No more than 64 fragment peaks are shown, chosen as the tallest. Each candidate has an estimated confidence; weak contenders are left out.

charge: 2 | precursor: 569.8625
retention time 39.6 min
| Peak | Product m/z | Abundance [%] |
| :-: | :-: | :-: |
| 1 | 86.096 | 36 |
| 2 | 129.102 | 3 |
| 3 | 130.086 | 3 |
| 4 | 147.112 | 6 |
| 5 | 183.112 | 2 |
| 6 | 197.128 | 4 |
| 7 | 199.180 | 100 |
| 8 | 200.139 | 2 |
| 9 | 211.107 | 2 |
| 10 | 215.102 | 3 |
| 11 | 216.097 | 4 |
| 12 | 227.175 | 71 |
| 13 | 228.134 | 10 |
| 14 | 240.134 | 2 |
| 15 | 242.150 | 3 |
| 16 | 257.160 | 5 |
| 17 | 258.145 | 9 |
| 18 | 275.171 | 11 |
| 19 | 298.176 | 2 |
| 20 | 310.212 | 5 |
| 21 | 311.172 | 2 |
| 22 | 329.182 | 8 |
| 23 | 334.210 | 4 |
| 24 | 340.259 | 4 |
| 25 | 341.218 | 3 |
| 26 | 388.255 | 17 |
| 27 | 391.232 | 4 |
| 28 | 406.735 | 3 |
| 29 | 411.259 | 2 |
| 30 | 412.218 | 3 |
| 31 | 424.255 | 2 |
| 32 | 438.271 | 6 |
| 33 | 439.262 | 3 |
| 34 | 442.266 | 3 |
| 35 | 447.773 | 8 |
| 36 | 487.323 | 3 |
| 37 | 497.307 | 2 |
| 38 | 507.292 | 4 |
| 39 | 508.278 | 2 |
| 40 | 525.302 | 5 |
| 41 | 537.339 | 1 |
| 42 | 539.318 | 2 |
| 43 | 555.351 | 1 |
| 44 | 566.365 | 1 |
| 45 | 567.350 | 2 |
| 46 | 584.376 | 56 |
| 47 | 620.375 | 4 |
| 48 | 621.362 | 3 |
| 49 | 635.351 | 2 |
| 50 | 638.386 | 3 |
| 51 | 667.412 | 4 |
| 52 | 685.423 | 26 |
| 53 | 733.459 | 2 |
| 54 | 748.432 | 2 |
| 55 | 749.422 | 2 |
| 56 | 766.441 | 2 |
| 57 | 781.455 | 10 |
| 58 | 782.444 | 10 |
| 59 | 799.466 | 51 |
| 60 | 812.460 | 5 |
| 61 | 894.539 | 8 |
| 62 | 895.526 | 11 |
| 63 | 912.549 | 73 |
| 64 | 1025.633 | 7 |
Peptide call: LLLNTPVIQK [firm, 99%]
Mods: none; Monoisotopic mass: 1137.7121 Da; Mass error: -1.5 ppm; Matched intensity: 92%; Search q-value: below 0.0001
Annotated peaks: Imm-L/I = 86.096, y1-H2O = 129.102, y1-NH3 = 130.086, y1 = 147.112, internal-PV = 197.128, a2 = 199.180, internal-LN-CO = 200.139, internal-NT = 216.097, b2 = 227.175, internal-LN = 228.134, internal-IQ = 242.150, y2-H2O = 257.160, y2-NH3 = 258.145, y2 = 275.171, internal-TPV = 298.176, internal-PVI = 310.212, internal-LNT-H2O = 311.172, internal-LNT = 329.182, y6-H2O++ = 334.210, b3 = 340.259, internal-LLN = 341.218, y3 = 388.255, y7-H2O++ = 391.232, internal-TPVI = 411.259, internal-NTPV = 412.218, internal-PVIQ = 438.271, internal-LLNT = 442.266, y8-H2O++ = 447.773, y4 = 487.323, b5-H2O = 537.339, b5 = 555.351, y5-NH3 = 567.350, y5 = 584.376, y6-H2O = 667.412, y6 = 685.423, b7-H2O = 733.459, y7-H2O = 781.455, y7-NH3 = 782.444, y7 = 799.466, y8-H2O = 894.539, y8-NH3 = 895.526, y8 = 912.549, y9 = 1025.633

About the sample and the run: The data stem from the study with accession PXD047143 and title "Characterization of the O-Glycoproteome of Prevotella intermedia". The sample was sourced from Prevotella intermedia ATCC 25611 = DSM 20706. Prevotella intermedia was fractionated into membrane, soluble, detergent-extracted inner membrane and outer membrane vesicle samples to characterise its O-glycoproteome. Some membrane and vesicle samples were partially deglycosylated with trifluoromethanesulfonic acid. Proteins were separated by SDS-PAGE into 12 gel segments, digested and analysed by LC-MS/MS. Experimental condition: strain: ATCC 25611. The protease here was trypsin. The mass spectrometer was Orbitrap Fusion Lumos.